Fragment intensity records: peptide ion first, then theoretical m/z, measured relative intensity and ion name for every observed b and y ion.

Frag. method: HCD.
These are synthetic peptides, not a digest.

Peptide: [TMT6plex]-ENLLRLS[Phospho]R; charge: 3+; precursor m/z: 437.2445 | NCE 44
175.12 : 13% (y1),
359.21 : 39% (b1),
473.26 : 100% (b2),
586.34 : 23% (b3),
699.42 : 3% (b4)

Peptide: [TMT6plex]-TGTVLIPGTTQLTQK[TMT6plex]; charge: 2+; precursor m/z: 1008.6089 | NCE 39
331.22 : 14% (b1),
376.28 : 27% (y1),
388.24 : 9% (b2),
489.29 : 42% (b3),
504.33 : 18% (y2),
588.36 : 71% (b4),
601.85 : 2% (y9 2+),
605.38 : 25% (y3),
701.44 : 100% (b5),
718.47 : 10% (y4),
814.52 : 43% (b6),
846.52 : 4% (y5),
947.57 : 4% (y6),
1048.62 : 3% (y7),
1105.64 : 3% (y8),
1202.69 : 44% (y9),
1298.75 : 1% (b11),
1315.78 : 4% (y10),
1428.86 : 2% (y11)

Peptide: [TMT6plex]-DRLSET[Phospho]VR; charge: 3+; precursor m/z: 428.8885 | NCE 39
175.12 : 100% (y1),
251.15 : 37% (b2 2+),
274.19 : 47% (y2),
307.69 : 4% (b3 2+),
345.20 : 30% (b1),
351.21 : 13% (b4 2+),
415.73 : 28% (b5 2+),
501.30 : 3% (b2),
830.46 : 2% (b5)

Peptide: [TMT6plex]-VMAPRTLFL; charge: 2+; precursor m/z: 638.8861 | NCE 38
132.10 : 8% (y1),
279.17 : 54% (y2),
329.24 : 86% (b1),
392.74 : 43% (b5 2+),
443.26 : 15% (b6 2+),
460.28 : 44% (b2),
499.80 : 20% (b7 2+),
531.32 : 100% (b3),
573.34 : 31% (b8 2+),
628.37 : 4% (b4),
649.40 : 4% (y5),
746.46 : 29% (y6),
817.49 : 20% (y7),
948.53 : 71% (y8)

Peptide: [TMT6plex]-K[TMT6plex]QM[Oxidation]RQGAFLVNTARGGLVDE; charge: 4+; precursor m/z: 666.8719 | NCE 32
148.06 : 60% (y1),
263.09 : 100% (y2),
294.22 : 3% (b1 2+),
362.16 : 6% (y3),
425.58 : 3% (b7 3+),
474.61 : 23% (b8 3+),
512.30 : 37% (b9 3+),
545.33 : 23% (b10 3+),
583.34 : 11% (b11 3+),
587.43 : 3% (b1),
617.02 : 6% (b12 3+),
637.87 : 6% (b7 2+),
711.41 : 31% (b8 2+),
730.75 : 11% (b16 3+),
767.95 : 34% (b9 2+),
768.44 : 77% (b17 3+),
801.47 : 40% (b18 3+),
816.42 : 14% (y8),
817.48 : 11% (b10 2+),
839.81 : 23% (b19 3+),
917.47 : 14% (y9),
1031.51 : 29% (y10),
1130.58 : 6% (y11)